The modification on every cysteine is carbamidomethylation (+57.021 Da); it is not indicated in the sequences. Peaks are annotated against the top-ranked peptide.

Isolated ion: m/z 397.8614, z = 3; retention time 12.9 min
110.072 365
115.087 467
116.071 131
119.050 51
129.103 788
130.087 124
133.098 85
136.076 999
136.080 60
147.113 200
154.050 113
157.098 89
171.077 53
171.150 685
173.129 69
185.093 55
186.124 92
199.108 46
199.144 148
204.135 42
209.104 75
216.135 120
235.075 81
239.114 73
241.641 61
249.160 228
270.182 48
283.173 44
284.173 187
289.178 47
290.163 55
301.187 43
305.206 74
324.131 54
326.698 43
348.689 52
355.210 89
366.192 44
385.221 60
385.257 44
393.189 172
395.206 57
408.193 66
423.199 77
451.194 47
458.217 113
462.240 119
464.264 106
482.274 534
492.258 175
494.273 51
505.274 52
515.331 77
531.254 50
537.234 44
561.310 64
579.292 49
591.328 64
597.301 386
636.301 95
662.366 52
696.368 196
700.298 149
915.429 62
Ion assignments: 147.113 [y1 +K], 408.193 [y3 +M(+15.99)N], 537.234 [y4 +E], 700.298 [y5 +Y], 915.429 [y7 +SK], 458.217 [y7^2+], 129.103 [y1-H2O], 130.087 [y1-NH3], 636.301 [y5-CH4SO], 249.160 [a2], 136.076 [imm. Y]
Matches:
1) YISKYEM(+15.99)NK (confidence 0.99)
Modified residues: oxidation on M7
Calculated mass: 1190.5642 Da
Precursor mass error: -1.5 ppm
Share of listed intensity explained: 32%
Backbone bonds with an ion: 5 of 8
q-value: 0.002
Species: Mus musculus
Observed mass: 1190.562 Da
Order not shown by the fragments: Y1-I2, S3-K4, M7-N8

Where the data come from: The sample material stems from Mus musculus. Sample details: material: blood plasma. Digestion of the proteins employed trypsin. Fragmented by HCD.